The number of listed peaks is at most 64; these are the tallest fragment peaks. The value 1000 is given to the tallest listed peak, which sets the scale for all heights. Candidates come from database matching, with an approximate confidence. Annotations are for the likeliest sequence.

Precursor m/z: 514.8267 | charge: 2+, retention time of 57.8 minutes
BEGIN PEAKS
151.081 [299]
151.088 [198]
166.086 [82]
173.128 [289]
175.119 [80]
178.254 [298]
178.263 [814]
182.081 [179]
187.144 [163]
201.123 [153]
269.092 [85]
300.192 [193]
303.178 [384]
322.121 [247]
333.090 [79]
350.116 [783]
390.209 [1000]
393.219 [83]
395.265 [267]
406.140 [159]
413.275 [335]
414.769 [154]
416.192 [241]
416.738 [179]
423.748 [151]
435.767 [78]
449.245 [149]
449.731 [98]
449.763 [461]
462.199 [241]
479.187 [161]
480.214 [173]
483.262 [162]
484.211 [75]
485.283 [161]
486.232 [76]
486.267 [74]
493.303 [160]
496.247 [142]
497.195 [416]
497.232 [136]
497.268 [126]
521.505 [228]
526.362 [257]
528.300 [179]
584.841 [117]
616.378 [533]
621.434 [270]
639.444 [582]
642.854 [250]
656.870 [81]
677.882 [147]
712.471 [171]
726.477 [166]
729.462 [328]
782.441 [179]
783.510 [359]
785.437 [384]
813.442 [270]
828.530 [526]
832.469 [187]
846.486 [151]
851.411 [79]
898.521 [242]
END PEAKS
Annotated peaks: 175.119 = y1, 303.178 = y2, 390.209 = y3, 616.378 = y5, 729.462 = y6, 828.530 = y7, 414.769 = y7(2+), 201.123 = b2, 300.192 = b3, 413.275 = b4, 526.362 = b5, 639.444 = b6, 726.477 = b7, 485.283 = y4-18, 486.267 = y4-17, 395.265 = b4-18, 621.434 = b6-18, 173.128 = a2
Proposed sequence: SIVLILSQR
Confidence: 99%
Modified residues: none
Formula: C46H85N13O13
Calculated monoisotopic mass: 1027.6390 Da
Cleavages seen: 7 of 8
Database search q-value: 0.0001
Protein match: E3 ubiquitin-protein ligase RNF139 (RNF139, Q8WU17)
Location: 66-74
Precursor neutral mass: 1027.639 Da
Order not shown by the fragments: S1-I2

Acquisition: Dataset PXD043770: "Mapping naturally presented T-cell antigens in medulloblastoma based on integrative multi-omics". The sample under study is from Homo sapiens. Experimental condition: material: brain tumor tissue; clinical group: medulloblastoma; extract: HLA class I immunoprecipitation (W6/32). Protease: none. MS/MS on Orbitrap Fusion Lumos, fragmentation by CID.